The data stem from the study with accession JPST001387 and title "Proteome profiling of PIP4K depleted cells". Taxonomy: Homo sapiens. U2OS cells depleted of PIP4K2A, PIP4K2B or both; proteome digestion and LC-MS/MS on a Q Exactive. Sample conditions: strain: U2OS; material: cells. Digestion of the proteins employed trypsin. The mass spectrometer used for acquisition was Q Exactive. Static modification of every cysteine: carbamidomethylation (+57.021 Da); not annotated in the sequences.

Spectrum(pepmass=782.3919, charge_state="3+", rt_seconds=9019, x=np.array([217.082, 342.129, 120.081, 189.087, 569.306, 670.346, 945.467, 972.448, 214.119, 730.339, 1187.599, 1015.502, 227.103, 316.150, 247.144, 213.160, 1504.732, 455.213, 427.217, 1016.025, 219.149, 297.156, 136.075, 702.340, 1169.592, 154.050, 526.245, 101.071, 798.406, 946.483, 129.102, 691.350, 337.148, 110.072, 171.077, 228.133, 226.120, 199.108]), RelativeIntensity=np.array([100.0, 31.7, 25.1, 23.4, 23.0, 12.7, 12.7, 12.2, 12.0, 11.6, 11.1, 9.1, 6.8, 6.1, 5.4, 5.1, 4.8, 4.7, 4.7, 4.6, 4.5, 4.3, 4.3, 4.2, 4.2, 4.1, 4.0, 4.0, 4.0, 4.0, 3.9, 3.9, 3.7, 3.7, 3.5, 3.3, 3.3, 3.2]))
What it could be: {"SEVPEDLAGFIELFQTPSHTK": "90%"}
PTMs: none; Calculated mass: 2344.1587 Da; Precursor mass error: -2.1 ppm; Share of listed intensity explained: 74%; Cleavages seen: 7 of 20; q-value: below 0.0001; From protein: Proliferation marker protein Ki-67 (MKI67, P46013); Taxon: Homo sapiens; Residues whose order the peaks leave open: S1-E2, P4-I11, E12-L13, P17-K21
Peak assignments: 569.306 -> y5 | 670.346 -> y6 +T | 798.406 -> y7 +Q | 945.467 -> y8 +F | 1187.599 -> y10 +EL | 1015.502 -> y18++ | 217.082 -> b2 +SE | 316.150 -> b3 +V | 129.102 -> y1-H2O | 1169.592 -> y10-H2O | 189.087 -> a2 | 199.108 -> int TP | 227.103 -> int PE | 342.129 -> int PED | 455.213 -> int EVPE | 526.245 -> int PEDLA | 101.071 -> immonium Q | 110.072 -> immonium H | 120.081 -> immonium F